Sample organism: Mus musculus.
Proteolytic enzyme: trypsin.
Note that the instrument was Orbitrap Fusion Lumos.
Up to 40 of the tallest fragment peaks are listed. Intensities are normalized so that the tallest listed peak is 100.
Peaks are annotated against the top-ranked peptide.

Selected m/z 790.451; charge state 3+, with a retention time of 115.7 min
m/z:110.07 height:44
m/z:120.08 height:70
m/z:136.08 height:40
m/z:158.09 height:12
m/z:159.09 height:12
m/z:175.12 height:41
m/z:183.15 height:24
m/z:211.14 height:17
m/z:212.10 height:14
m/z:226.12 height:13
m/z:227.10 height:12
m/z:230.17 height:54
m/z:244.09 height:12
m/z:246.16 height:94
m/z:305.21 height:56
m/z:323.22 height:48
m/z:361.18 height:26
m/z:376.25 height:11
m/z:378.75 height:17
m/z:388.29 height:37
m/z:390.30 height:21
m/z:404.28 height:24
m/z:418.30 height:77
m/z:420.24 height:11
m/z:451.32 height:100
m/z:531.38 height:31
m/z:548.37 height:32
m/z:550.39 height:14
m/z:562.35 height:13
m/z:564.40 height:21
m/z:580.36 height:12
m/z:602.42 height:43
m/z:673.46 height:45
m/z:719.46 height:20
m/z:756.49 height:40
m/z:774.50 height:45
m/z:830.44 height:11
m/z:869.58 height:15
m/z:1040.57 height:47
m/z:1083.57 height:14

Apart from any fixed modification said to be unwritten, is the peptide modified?
Yes. Modification entry: a TMTpro tag on the N-terminus and deamidation on N17.

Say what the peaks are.
y1 +R (175.12), y2 +A (246.16), y3 +N(deam) (361.18), y7 (830.44), y9 +PI (1040.57), b1 +(tmtpro)-I (418.30), b2 +I (531.38), b3 +A (602.42), b4 +A (673.46), b5 +T (774.50), y1-NH3 (158.09), b5-H2O (756.49), b6-H2O (869.58), a1 (390.30), int. PI-CO (183.15), int. PI (211.14), int. QP (226.12), int. EN (244.09), intact tag (305.21)

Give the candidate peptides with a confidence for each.
- (tmtpro)-IIAATIENAQPILQIDN(deam)AR: secure, 99%